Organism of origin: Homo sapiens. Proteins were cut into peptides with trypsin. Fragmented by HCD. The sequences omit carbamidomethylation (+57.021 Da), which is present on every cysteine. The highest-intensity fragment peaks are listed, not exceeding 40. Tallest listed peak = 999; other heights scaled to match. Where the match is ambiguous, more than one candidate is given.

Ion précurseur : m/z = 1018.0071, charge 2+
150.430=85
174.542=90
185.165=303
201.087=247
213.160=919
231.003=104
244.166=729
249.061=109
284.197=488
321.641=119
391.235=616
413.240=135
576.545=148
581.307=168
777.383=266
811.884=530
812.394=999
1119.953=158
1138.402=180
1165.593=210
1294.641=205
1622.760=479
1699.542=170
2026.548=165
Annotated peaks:
| m/z | ion |
|---|---|
| 244.166 | y2+ |
| 391.235 | y3+ |
| 1165.593 | y10+ |
| 1294.641 | y11+ |
| 1622.760 | y15+ |
| 811.884 | y15++ |
| 213.160 | b2+ |
| 284.197 | b3+ |
| 413.240 | b4+ |
| 185.165 | a2+ |
| 201.087 | int. AE |
Leading candidate: LVAEPSGSESSMEQVLFPK
Estimated confidence: fairly confident
Modifications: none
Theoretical neutral mass: 2033.9980 Da
Intensity explained: 64%
Backbone bonds with an ion: 7 of 18
Species: Homo sapiens
Precursor neutral mass: 2034.000 Da
Order not fixed by the main ion series: L1-V2, P5-S8, S10-L16, P18-K19